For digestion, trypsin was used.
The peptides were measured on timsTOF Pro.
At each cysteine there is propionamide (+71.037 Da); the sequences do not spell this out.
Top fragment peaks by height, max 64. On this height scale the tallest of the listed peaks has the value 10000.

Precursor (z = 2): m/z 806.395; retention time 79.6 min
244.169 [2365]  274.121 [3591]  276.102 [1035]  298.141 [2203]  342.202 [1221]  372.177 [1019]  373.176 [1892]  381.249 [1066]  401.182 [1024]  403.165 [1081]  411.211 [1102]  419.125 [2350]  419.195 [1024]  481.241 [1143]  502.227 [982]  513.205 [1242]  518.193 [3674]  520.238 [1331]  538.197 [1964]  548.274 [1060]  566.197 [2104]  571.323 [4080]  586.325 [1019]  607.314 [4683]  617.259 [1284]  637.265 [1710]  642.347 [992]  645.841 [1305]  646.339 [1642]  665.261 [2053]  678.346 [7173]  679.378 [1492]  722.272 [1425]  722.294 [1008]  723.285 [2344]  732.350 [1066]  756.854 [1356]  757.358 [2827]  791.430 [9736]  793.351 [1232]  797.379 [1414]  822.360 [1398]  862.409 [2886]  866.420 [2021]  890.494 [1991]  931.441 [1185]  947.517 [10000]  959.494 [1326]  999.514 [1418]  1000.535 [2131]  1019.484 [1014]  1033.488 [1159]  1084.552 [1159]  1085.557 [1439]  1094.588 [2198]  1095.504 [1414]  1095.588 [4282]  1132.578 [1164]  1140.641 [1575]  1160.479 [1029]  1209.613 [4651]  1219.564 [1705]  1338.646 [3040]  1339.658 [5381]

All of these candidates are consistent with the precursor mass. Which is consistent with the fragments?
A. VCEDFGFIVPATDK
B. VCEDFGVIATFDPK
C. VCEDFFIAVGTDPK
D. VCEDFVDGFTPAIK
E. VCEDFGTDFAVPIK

B = VCEDFGVIATFDPK. Matching b and y ions: 11 for A, 15 for B, 11 for C, 9 for D and 11 for E.

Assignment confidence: confident
Matched peaks: 244.169 (y2) | 274.121 (b2) | 403.165 (b3) | 419.125 (int CED) | 419.195 (int DFGV) | 518.193 (b4) | 607.314 (y5) | 637.265 (a5) | 665.261 (b5) | 678.346 (y6) | 722.272 (b6) | 756.854 (y13^2+) | 791.430 (y7) | 797.379 (precursor-H2O^2+) | 890.494 (y8) | 947.517 (y9) | 1094.588 (y10) | 1209.613 (y11) | 1338.646 (y12)